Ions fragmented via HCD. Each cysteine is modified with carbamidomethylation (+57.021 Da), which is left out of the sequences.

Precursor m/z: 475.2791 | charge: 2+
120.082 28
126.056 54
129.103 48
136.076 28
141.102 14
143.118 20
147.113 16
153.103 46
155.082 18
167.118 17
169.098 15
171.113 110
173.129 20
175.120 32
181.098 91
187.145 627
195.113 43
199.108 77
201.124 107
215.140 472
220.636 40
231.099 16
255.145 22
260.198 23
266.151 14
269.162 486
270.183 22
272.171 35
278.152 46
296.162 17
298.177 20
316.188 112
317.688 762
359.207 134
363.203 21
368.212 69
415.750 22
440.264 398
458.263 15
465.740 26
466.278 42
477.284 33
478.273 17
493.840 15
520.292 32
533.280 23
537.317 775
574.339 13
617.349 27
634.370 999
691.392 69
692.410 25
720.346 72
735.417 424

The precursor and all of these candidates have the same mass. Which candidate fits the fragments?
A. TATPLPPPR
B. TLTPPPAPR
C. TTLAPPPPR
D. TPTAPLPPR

TLTPPPAPR (B). For the b and y ions, the match counts are 3 for A, 12 for B, 6 for C and 3 for D.

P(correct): 99%
Fragment assignments:
mz,ion
141.102,int PA-CO
167.118,int PP-CO
169.098,int PA
171.113,int TP-CO
175.120,y1
181.098,int TP-H2O
187.145,a2
195.113,int PP
199.108,int TP
215.140,b2
220.636,y4^2+
255.145,y2-NH3
266.151,int PPA
269.162,y5^2+
272.171,y2
278.152,int TPP-H2O
296.162,int TPP
298.177,b3-H2O
316.188,b3
317.688,y6^2+
359.207,y7-H2O^2+
363.203,int PPPA
368.212,y7^2+
415.750,y8-H2O^2+
440.264,y4
466.278,parent-H2O^2+
520.292,y5-NH3
537.317,y5
617.349,y6-NH3
634.370,y6
735.417,y7